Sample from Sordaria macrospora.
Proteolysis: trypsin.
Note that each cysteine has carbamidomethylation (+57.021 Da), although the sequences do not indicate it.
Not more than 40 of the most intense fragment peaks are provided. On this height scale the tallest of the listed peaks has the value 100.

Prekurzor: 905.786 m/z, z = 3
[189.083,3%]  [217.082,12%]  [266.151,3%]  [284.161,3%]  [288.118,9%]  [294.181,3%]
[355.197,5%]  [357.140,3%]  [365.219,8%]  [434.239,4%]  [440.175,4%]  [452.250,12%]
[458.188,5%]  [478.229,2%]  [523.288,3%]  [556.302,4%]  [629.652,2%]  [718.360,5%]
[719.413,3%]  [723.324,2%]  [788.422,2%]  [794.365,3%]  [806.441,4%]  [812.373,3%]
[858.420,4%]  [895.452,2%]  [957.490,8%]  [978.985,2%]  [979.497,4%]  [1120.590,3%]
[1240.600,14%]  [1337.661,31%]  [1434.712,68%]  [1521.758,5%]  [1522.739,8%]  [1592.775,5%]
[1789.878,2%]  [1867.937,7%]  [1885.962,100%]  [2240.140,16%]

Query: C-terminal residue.
It is arginine (R).

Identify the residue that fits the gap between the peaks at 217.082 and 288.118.
Gap of 71.036 observed, consistent with residue mass 71.037 for alanine (A).

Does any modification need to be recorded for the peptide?
None to report.

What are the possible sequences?
SEASTPSVAPPVASPPPADVSTNPFHR - 0.99

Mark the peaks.
1885.96 -> y18 | 1434.71 -> y13 | 1337.66 -> y12 | 2240.14 -> y22 | 1240.60 -> y11 | 452.25 -> internal-PSVAP | 217.08 -> b2 | 288.12 -> b3 | 957.49 -> y8 | 365.22 -> internal-VAPP | 1867.94 -> y18-18 | 458.19 -> b5-18 | 1521.76 -> y14 | 1592.78 -> y15 | 355.20 -> internal-PSVA | 858.42 -> y7 | 556.30 -> y4 | 294.18 -> internal-PPV | 284.16 -> internal-PSV | 1120.59 -> y22^2+ | 266.15 -> internal-APP | 812.37 -> b9-18 | 357.14 -> b4-18 | 978.99 -> y19^2+ | 478.23 -> internal-PPPAD

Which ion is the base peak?
That peak, m/z 1885.962, is y18: the last 18 residues (PPVASPPPADVSTNPFHR), charge 1+.